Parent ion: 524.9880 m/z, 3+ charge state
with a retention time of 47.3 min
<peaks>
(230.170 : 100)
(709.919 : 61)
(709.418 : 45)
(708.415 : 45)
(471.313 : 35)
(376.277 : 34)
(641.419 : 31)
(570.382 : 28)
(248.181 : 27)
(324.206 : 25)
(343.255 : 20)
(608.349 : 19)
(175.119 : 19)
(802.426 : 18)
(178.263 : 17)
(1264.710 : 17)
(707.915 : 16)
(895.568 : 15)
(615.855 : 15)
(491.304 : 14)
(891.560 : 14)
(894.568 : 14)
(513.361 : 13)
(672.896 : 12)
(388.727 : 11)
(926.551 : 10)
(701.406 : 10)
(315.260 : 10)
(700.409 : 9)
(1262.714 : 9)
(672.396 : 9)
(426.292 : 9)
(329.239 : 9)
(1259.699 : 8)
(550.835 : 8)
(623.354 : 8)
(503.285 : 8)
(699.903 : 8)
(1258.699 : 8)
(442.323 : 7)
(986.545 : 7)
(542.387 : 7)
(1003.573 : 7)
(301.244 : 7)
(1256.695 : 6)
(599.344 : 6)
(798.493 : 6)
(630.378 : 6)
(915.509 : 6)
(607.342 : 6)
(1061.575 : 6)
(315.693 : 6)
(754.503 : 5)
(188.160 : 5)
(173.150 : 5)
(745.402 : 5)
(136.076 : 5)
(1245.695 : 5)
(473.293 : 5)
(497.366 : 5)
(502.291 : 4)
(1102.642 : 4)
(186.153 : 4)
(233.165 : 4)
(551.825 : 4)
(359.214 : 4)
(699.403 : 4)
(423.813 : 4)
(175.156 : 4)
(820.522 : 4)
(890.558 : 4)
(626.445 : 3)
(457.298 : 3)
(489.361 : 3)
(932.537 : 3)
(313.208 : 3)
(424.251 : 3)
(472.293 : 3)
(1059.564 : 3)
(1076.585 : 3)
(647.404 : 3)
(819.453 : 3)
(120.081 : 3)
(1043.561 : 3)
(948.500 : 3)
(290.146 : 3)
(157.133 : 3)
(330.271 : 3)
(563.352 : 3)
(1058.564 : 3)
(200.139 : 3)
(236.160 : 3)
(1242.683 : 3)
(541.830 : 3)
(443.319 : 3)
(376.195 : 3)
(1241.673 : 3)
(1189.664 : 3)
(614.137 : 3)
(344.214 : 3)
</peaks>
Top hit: [TMT6plex]-LQVALGDRDK[TMT6plex] 99%
Precursor mass error: +1.3 ppm
Bond coverage: 8 of 9
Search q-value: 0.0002
Measured neutral mass: 1571.942 Da
Peak annotations:
tag ion 230.17
b2+ 471.31
y1+ 376.28
b4+ 641.42
b3+ 570.38
y3++ 324.21
b1+ 343.26
y5-NH3+ 802.43
y9++ 615.86
y2+ 491.30
b7+ 926.55
a1+ 315.26
y7-NH3+ 986.55
a3+ 542.39
y7+ 1003.57
b9++ 599.34
y3-NH3+ 630.38
y6-NH3+ 915.51
y9-NH3++ 607.34
y3-NH3++ 315.69
b5+ 754.50
y4-NH3+ 745.40
y2-H2O+ 473.29
y7++ 502.29
y8+ 1102.64
y8++ 551.83
y6+ 932.54
y3+ 647.40
y5+ 819.45
b8++ 541.83
a2+ 443.32

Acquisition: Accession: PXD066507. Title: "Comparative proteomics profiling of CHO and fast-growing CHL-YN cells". The analysed material came from Cricetulus griseus. The proteins had been digested by trypsin. The spectra come from Orbitrap Fusion Lumos, and fragmentation was by HCD.